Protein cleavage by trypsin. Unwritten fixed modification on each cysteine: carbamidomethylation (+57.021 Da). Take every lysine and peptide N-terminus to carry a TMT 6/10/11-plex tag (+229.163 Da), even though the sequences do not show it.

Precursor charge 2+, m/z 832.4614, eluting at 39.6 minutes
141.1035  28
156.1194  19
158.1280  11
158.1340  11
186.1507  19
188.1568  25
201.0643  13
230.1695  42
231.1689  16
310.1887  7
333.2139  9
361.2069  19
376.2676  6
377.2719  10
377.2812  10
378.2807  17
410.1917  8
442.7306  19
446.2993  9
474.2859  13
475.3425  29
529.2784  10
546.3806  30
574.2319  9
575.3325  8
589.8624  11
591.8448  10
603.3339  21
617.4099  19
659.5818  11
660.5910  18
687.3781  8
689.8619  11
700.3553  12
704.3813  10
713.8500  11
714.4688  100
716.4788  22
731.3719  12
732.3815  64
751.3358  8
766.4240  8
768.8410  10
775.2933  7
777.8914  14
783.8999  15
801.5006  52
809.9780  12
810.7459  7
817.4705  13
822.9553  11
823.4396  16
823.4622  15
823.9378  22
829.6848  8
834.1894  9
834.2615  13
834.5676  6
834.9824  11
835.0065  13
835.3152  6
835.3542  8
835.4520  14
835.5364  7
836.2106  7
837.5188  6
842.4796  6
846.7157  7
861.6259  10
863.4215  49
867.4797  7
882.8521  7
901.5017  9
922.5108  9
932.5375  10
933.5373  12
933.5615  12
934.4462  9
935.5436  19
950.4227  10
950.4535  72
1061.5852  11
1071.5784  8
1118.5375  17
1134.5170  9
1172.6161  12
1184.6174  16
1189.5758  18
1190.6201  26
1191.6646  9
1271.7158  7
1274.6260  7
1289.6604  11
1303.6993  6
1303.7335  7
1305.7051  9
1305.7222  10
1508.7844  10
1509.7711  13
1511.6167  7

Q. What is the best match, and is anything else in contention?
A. MLEEMSPAAVK
Match confidence: high

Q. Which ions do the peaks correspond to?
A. whole tag 230.1695, a1 333.2139, b1 361.2069, a2 446.2993, b2 474.2859, y2 475.3425, y3 546.3806, a3 575.3325, b3 603.3339, y4 617.4099, a4 704.3813, y5 714.4688, b4 732.3815, y6 801.5006, p-H2O²⁺ 823.4622, p-NH3²⁺ 823.9378, b5 863.4215, y7 932.5375, b6 950.4535, y8 1061.5852, b8 1118.5375, y9-H2O 1172.6161, b9 1189.5758, y9 1190.6201, y10 1303.6993